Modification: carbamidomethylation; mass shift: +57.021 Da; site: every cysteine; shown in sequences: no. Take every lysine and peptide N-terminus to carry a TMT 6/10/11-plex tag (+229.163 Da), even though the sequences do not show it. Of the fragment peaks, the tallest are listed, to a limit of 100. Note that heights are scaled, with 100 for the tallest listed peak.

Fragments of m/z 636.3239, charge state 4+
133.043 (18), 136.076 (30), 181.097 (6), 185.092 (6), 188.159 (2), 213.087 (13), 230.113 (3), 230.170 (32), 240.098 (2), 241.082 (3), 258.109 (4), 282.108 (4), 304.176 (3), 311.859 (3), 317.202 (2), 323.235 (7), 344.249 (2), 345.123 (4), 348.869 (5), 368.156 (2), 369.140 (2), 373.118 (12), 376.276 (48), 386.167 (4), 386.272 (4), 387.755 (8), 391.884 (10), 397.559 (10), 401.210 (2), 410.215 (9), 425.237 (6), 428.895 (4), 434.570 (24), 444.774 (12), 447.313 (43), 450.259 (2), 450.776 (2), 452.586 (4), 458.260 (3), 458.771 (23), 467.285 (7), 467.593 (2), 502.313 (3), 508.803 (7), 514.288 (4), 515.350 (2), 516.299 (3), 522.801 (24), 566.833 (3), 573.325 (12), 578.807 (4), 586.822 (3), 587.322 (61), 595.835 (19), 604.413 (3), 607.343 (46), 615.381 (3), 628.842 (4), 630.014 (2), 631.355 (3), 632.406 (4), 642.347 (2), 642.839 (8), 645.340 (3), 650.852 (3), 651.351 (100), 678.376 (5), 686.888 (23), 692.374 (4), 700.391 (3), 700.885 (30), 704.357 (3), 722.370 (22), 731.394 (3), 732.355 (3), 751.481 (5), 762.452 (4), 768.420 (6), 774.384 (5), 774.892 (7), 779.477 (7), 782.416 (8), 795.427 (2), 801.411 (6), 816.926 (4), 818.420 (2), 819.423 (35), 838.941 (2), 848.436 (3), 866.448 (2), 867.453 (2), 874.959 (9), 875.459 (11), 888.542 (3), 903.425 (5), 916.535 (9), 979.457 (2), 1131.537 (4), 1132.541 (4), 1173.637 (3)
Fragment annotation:
- 376.276: y1 +K
- 447.313: y2 +A
- 607.343: y3 +C
- 304.176: y3^2
- 722.370: y4 +D
- 819.423: y5 +P
- 410.215: y5^2
- 979.457: y6 +C
- 386.272: b1 +R
- 632.406: b3 +FV
- 779.477: b4 +F
- 916.535: b5 +H
- 458.771: b5^2
- 522.801: b6^2 +Q
- 348.869: b6^3
- 1173.637: b7 +E
- 587.322: b7^2
- 391.884: b7^3
- 651.351: b8^2 +Q
- 434.570: b8^3
- 700.885: b9^2 +V
- 467.593: b9^3
- 782.416: b10^2 +Y
- 704.357: y4-H2O
- 801.411: y5-H2O
- 401.210: y5-H2O^2
- 615.381: b3-NH3
- 762.452: b4-NH3
- 450.259: b5-NH3^2
- 514.288: b6-NH3^2
- 578.807: b7-NH3^2
- 642.347: b8-H2O^2
- 642.839: b8-NH3^2
- 692.374: b9-NH3^2
- 604.413: a3
- 751.481: a4
- 888.542: a5
- 185.092: PD-CO internal
- 213.087: PD internal
- 230.113: QE-CO internal
- 240.098: QE-H2O internal
- 258.109: QE internal
- 368.156: QEQ-H2O internal
- 373.118: CPD internal
- 386.167: QEQ internal
- 133.043: C(cam) immonium
- 136.076: Y immonium
- 230.170: tag ion
Best candidate: RFVFHQEQVYCPDCAK (confident, 99%)
Formula: C108[13C]8H174N28[15N]2O30S2 | Theoretical neutral mass: 2541.2663 Da | Precursor error: +0.1 ppm | Intensity explained: 73% | Observed mass: 2541.266 Da | Residues the ladder does not order: F2-V3
Probably mixed in: SQAEEEIDEIRK, charge 3, m/z 635.68; its peaks: b3 516.299, b4 645.340, b5 774.384, b6 903.425, b8 1131.537

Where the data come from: Derived from Homo sapiens. Sample details: material: lung tissue; clinical group: never-smoker lung adenocarcinoma without EGFR or ALK alteration; extract: tryptic peptides, high-pH reversed-phase fraction, global proteome; fraction: 8. Enzyme: trypsin. The peptide ions were fragmented by HCD; the mass spectrometer was Q Exactive.